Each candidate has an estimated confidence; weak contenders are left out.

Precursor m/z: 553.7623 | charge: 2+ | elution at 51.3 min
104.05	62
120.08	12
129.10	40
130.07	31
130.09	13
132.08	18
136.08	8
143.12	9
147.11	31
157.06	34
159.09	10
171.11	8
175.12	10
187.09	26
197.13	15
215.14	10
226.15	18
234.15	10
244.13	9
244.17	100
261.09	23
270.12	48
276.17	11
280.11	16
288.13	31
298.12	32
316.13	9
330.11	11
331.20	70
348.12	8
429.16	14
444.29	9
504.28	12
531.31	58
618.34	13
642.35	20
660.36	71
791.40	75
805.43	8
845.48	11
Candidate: EWMESISPK - 0.99
Mods: none; Theoretical neutral mass: 1105.5114 Da; Bond coverage: 7 of 8; Protein match: MBL fold metallo-hydrolase (CD630_33480, Q180J3); Protein positions: 218-226; Neutral mass: 1105.510 Da
Identified fragments: 244.17: y2; 791.40: y7; 660.36: y6; 331.20: y3; 104.05: immonium M; 531.31: y5; 129.10: y1-H2O; 298.12: b2-H2O; 147.11: y1; 288.13: a2; 261.09: internal ME; 642.35: y6-H2O; 226.15: y2-H2O; 429.16: b3-H2O; 130.09: y1-NH3; 330.11: internal MES-H2O; 159.09: immonium W; 316.13: b2; 444.29: y4; 348.12: internal MES

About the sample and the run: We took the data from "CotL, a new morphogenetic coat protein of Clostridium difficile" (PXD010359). The sample was prepared from Clostridioides difficile 630. Sample details: strain: 630; material: spores; extract: total spore proteins, urea 8 M. Protease: trypsin. Mass spectrometer: Q Exactive HF. Fragmentation method: HCD.